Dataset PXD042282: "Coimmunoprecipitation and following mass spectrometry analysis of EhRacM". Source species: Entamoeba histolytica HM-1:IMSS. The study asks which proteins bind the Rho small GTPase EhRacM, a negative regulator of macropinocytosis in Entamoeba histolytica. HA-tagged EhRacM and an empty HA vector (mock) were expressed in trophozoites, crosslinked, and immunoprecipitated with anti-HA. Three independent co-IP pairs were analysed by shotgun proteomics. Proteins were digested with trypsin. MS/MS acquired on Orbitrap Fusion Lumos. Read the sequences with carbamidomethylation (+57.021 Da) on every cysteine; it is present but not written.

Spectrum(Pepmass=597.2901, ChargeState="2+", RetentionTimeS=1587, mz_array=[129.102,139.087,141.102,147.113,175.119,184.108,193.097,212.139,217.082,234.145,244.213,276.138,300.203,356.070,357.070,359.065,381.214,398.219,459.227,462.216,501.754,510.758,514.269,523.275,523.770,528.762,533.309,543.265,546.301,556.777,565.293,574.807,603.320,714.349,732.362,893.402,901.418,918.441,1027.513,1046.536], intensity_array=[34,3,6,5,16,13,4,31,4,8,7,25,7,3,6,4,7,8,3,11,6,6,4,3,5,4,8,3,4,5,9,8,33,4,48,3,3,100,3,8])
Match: M[Oxidation]KWEGGNTVR
Conf.: 0.99
Modified residues: oxidation on M1
Molecular formula: C50H80N16O16S
Precursor error: -0.2 ppm
Share of listed intensity explained: 65%
Bonds covered: 6 of 9
Protein: Alpha-1,4 glucan phosphorylase (EHI_096830, C4LWJ2)
Position in protein: 250-259
Taxon: Entamoeba histolytica
Residues whose order the peaks leave open: G6-V9
Fragment annotation:
175.119,y1
546.301,y5
603.320,y6
732.362,y7
918.441,y8
1046.536,y9
523.770,y9++
276.138,b2
462.216,b3
714.349,y7-H2O
901.418,y8-NH3
212.139,b2-CH4SO
398.219,b3-CH4SO
565.293,parent-CH4SO++